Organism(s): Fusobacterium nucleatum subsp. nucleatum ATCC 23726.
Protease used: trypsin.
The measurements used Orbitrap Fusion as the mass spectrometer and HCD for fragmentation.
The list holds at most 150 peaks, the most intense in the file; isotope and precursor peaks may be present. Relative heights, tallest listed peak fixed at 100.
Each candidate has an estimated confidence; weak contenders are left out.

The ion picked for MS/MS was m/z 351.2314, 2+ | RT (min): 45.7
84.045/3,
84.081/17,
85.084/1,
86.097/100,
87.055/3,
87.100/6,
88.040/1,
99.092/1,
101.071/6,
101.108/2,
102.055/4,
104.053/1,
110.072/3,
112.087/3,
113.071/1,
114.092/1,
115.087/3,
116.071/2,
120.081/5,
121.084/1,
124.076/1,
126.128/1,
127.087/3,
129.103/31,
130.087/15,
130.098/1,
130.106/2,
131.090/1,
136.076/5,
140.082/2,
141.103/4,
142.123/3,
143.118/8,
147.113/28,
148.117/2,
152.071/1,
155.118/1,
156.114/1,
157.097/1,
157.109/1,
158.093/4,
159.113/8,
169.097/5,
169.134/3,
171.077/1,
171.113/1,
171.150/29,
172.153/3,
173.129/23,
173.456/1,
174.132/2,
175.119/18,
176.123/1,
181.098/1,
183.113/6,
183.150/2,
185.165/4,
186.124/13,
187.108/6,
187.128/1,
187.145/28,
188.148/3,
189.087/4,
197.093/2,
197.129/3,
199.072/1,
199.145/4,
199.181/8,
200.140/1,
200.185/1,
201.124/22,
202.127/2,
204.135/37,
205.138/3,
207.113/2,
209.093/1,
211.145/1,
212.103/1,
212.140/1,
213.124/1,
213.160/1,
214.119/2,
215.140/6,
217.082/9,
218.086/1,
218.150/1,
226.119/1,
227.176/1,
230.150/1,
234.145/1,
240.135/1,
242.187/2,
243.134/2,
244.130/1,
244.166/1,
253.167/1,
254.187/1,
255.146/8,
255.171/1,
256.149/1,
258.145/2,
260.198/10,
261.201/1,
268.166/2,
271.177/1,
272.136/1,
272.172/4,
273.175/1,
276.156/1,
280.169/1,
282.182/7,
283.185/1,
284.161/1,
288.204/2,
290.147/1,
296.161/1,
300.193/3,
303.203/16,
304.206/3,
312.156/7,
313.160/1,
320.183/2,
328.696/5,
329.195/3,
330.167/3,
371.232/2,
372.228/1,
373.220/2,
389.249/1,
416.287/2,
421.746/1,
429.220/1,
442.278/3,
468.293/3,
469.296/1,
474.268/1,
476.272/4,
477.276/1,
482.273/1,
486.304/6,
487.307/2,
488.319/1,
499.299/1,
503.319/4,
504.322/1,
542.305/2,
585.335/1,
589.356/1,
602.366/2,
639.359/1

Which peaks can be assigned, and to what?
84.081 is imm(K-NH3) | 85.084 is imm(K-NH3) M+1 | 86.097 is imm(L/I) | 87.100 is imm(L/I) M+1 | 101.108 is imm(K) | 129.103 is y1-H2O | 130.087 is y1-NH3 | 130.106 is y1-H2O M+1 | 131.090 is y1-NH3 M+1 | 147.113 is y1 | 148.117 is y1 M+1 | 171.150 is a2 | 172.153 is a2 M+1 | 186.124 is y2-H2O | 187.108 is y2-NH3 | 187.128 is y2-H2O M+1 | 199.145 is b2 | 204.135 is y2 | 205.138 is y2 M+1 | 268.166 is b3-H2O | 282.182 is int. VSL-H2O | 283.185 is int. VSL-H2O M+1 | 300.193 is int. VSL | 303.203 is y3 | 304.206 is y3 M+1 | 416.287 is y4 | 503.319 is y5 | 504.322 is y5 M+1

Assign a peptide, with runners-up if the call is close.
VVSLVGK
ID confidence: firm, 98%

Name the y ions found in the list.
y1, y2, y3, y4 and y5.

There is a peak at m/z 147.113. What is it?
Peak m/z 147.113 -> y1: the last residue (K), charge 1+.

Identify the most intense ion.
The peak at m/z 86.097 is the ion imm(L/I), which here means the immonium ion of leucine or isoleucine.

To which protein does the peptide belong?
Pyridine nucleotide-disulfide oxidoreductase (trxB2, D5RD10), residues 146 to 152.